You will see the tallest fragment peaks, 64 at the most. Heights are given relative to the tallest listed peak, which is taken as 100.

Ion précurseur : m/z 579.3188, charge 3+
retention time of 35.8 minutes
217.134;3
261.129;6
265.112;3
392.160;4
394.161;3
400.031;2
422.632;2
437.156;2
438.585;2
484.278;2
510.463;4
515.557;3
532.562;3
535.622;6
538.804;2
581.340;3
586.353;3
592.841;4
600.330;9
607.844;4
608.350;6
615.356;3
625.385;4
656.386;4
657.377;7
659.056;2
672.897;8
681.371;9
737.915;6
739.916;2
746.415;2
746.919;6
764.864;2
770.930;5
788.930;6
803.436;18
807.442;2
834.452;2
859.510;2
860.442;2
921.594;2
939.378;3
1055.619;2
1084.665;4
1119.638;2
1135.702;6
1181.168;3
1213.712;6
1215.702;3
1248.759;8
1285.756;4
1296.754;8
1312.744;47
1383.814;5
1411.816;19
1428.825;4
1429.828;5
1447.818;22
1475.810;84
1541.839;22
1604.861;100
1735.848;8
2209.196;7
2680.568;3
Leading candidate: MLM(ox)PKKNRIAIYEL (confidence 55%); else M(ox)LMPKKNRIAIYEL (confidence 45%)
The doubt is over which residue is modified.
Protein match: Small ribosomal subunit protein eS10 (RPS10, P46783)
Labelled peaks, assuming the first:
a2	217.134
int. LM(ox)	261.129
b3	392.160
b10^2	600.330
y10-H2O^2	615.356
y11^2	672.897
y12^2	746.415
y7-H2O	859.510
y9	1119.638
b11-CH4SO	1248.759
b11	1312.744
b12-CH4SO	1411.816
a12	1447.818
b12	1475.810
b13	1604.861

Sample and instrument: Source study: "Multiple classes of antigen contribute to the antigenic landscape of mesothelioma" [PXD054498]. Species of origin: Homo sapiens. Recorded for this sample: material: pleural effusion cells; clinical group: epithelioid malignant pleural mesothelioma; extract: HLA class I peptides (W6/32 immunoprecipitation). The peptides went into the measurement without being digested by a protease. Data acquired on Bruker Daltonics timsTOF series.